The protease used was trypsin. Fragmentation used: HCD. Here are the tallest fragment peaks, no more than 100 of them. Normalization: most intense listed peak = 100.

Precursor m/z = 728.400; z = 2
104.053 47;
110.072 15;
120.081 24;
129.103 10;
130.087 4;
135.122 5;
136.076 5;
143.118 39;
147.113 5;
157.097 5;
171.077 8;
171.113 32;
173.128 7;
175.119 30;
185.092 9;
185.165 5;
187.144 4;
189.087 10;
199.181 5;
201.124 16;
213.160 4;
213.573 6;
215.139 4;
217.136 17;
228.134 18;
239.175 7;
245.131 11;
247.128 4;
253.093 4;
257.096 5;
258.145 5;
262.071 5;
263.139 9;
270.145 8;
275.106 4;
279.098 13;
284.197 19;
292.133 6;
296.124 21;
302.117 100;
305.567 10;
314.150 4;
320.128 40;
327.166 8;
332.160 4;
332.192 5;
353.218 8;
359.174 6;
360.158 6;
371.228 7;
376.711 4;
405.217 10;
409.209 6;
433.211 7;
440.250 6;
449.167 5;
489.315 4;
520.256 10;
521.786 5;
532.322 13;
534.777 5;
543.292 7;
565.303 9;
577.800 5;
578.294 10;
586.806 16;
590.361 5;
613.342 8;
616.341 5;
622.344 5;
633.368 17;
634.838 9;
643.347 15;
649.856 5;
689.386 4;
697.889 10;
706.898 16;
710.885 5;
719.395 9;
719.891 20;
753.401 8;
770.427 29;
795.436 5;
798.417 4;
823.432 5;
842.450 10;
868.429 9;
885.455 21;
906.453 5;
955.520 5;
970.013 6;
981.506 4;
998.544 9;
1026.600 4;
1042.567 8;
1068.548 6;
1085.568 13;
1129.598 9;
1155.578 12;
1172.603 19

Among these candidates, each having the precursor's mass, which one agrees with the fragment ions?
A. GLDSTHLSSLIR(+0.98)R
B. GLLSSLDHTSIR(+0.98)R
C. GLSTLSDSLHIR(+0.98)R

B, peptide GLLSSLDHTSIR(+0.98)R.

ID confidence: 85%
Peak labels: 143.118 is a_2, 171.113 is b_2, 175.119 is y_1, 770.427 is y_6, 885.455 is y_7, 719.891 is p-NH3^2+, 284.197 is b_3, 1172.603 is y_10, 633.368 is y_5, 586.806 is y_10^2+, 110.072 is imm. H, 643.347 is y_11^2+, 1085.568 is y_9, 532.322 is y_4, 1155.578 is y_10-NH3, 578.294 is y_10-NH3^2+, 998.544 is y_8, 719.395 is p-H2O^2+, 634.838 is y_11-NH3^2+, 868.429 is y_7-NH3, 753.401 is y_6-NH3, 353.218 is b_4-H2O, 543.292 is y_9^2+, 371.228 is b_4, 1068.548 is y_9-NH3, 440.250 is b_5-H2O, 795.436 is a_8, 577.800 is y_10-H2O^2+, 534.777 is y_9-NH3^2+, 616.341 is y_5-NH3, 823.432 is b_8, 981.506 is y_8-NH3, 376.711 is y_6-H2O^2+